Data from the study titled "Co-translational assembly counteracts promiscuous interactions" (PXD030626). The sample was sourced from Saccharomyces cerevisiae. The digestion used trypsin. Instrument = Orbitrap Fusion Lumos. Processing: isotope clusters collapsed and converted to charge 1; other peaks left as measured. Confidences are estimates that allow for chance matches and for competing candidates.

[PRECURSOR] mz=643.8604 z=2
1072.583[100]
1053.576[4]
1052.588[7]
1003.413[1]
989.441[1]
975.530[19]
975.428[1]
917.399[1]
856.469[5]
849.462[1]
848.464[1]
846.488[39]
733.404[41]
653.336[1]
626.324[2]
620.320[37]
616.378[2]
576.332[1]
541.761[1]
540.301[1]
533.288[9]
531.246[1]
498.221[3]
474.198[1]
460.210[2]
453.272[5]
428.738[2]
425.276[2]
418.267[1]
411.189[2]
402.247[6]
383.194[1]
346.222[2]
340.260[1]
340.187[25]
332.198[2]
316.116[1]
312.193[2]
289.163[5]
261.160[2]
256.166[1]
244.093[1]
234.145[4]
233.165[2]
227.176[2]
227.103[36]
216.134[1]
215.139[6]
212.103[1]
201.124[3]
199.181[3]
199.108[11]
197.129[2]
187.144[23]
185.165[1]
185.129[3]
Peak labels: y(3) at 289.16; y(4) at 402.25; y(5) at 533.29; y(6) at 620.32; y(7) at 733.40; y(8) at 846.49; y(9) at 975.53; y(10) at 1072.58; b(2) at 215.14; b(3) at 312.19; b(2)-H2O at 197.13; a(2) at 187.14; int(PE-CO) at 199.11; int(IL-CO) at 199.18; int(LS) at 201.12; int(PE) at 227.10; int(IL) at 227.18; int(LPE) at 340.19; int(LPEI) at 453.27; int(PEILS) at 540.30
Interpretation: TLPEILSMIGGR
Reliability: 99%
Alternatives: none
Modified residues: none
Molecular formula: C56H99N15O17S
Matched intensity: 85%
Backbone bonds with an ion: 8 of 11
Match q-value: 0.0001
Source protein: Ubiquitin fusion degradation protein 4 (UFD4, P33202)
Taxon: Saccharomyces cerevisiae
Order taken from the database: T1-L2, G10-R12